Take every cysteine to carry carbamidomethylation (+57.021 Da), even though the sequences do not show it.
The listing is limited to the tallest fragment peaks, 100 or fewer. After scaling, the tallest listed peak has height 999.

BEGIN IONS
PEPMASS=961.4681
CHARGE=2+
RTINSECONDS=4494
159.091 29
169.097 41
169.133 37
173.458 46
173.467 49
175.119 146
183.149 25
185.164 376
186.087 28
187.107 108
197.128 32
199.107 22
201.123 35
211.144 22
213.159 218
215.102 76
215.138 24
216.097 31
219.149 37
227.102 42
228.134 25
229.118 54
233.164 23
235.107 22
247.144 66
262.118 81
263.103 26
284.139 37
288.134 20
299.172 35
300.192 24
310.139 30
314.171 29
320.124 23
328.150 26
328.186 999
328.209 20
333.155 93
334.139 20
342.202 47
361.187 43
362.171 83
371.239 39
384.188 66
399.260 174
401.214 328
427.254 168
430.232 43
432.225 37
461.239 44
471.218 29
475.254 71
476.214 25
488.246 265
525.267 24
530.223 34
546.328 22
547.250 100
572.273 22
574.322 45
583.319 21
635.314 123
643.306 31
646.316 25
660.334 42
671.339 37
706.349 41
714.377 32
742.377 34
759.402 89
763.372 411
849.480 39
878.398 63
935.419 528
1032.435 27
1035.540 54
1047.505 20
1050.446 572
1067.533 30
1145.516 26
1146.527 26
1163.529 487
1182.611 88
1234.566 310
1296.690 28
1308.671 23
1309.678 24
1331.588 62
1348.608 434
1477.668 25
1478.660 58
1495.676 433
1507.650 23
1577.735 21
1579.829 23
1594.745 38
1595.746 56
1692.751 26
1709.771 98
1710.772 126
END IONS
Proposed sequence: VVDIFNALDGDGAFSPER
Match confidence: 0.99
Modifications: none
Chemical formula: C85H128N22O29
Mass error: -0.1 ppm
Explained intensity: 71%
Annotation: y1 = 175.119 | int NA = 186.087 | int VD-CO = 187.107 | int PE-CO = 199.107 | int DI-CO = 201.123 | int VD = 215.102 | int PE = 227.102 | int DI = 229.118 | int FS = 235.107 | int FN = 262.118 | int NAL = 299.172 | b3 = 314.171 | int VDI = 328.186 | int FNA = 333.155 | y3-NH3 = 384.188 | a4 = 399.260 | y3 = 401.214 | b4 = 427.254 | y4-NH3 = 471.218 | int VDIF = 475.254 | y4 = 488.246 | a5 = 546.328 | b5 = 574.322 | y5 = 635.314 | b6-NH3 = 671.339 | y6 = 706.349 | b7-NH3 = 742.377 | b7 = 759.402 | y7 = 763.372 | y8 = 878.398 | y9 = 935.419 | y10-H2O = 1032.435 | y10 = 1050.446 | y11-H2O = 1145.516 | y11-H2O M+1 = 1146.527 | y11 = 1163.529 | y12 = 1234.566 | y13-NH3 = 1331.588 | y13 = 1348.608 | y14-H2O = 1477.668 | y14-NH3 = 1478.660 | y14 = 1495.676

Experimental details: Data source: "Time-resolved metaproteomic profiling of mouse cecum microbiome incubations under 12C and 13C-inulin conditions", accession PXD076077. Proteins were cut into peptides with trypsin. Data were collected with HCD fragmentation on Orbitrap Fusion.